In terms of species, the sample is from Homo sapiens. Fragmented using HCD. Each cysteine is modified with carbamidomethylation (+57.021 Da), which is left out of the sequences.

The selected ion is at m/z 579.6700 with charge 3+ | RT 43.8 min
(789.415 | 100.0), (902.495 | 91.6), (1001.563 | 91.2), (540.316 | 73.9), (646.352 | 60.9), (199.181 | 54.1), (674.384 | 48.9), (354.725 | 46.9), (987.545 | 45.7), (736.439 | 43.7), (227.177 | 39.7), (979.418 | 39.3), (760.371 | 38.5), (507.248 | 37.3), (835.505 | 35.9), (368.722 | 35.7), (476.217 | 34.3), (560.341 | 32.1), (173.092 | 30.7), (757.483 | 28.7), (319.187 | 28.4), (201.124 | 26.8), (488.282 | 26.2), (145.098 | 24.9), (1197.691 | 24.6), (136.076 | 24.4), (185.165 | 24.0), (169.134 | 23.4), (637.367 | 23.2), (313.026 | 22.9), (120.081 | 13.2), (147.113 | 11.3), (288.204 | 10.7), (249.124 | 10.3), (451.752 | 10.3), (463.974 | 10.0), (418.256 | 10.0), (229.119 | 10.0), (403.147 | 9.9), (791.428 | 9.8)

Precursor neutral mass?
The calculation (m/z − 1.00728) × 3 returns 1735.988 Da.

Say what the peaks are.
y1 +K	147.113
y6	560.341
y7 +N	674.384
y8 +D	789.415
y9 +I	902.495
y9++	451.752
y10 +V	1001.563
y12 +PV	1197.691
b2 +II	227.177
b5 +ANQ	540.316
b6 +P	637.367
b7 +V	736.439
b8 +V	835.505
a2	199.181
internal-ID-CO	201.124
internal-ID	229.119

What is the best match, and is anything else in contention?
IIANQPVVIDNGSGVIK
Confidence in the match: almost certain, 99%

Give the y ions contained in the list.
y1, y6, y7, y8, y9, y10 and y12.

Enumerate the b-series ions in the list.
b2, b5, b6, b7 and b8.

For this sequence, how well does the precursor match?
m/z calculated: 579.6684. Resulting error: +2.8 ppm.